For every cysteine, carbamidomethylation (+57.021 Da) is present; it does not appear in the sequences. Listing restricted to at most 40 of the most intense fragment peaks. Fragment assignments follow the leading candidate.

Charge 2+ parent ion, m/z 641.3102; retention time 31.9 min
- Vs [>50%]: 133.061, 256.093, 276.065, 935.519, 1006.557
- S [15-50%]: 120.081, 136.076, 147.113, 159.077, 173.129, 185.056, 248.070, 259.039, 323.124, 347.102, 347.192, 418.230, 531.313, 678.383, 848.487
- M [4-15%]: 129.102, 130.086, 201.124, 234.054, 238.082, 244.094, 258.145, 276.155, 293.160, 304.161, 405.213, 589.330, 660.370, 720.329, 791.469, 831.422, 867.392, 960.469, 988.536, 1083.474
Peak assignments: 120.081 [imm. F], 129.102 [y1-H2O+], 130.086 [y1-NH3+], 147.113 [y1+], 159.077 [internal AS], 248.070 [a2+], 258.145 [y2-H2O+], 276.065 [b2+], 276.155 [y2+], 347.102 [b3+], 347.192 [y3+], 405.213 [internal SGIF], 418.230 [y4+], 531.313 [y5+], 660.370 [y6-H2O+], 678.383 [y6+], 791.469 [y7+], 848.487 [y8+], 935.519 [y9+], 1006.557 [y10+]
Candidates:
  DCASGIFLAAEK - 99%
Calculated monoisotopic mass: 1280.6071 Da
Precursor mass error: -1.0 ppm
Cleavages seen: 10 of 11
From protein: AP-1 complex subunit gamma-1 (AP1G1, O43747)
Organism: Homo sapiens
Residues the ladder does not order: D1-C2

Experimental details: The origin of the sample is Homo sapiens. Recorded for this sample: run type: fraction series; strain: Hep3B; material: cells; health: hepatocellular carcinoma; method: Q Exactive, data-dependent LC-MS/MS; fraction: fraction 1. Frag. method: HCD.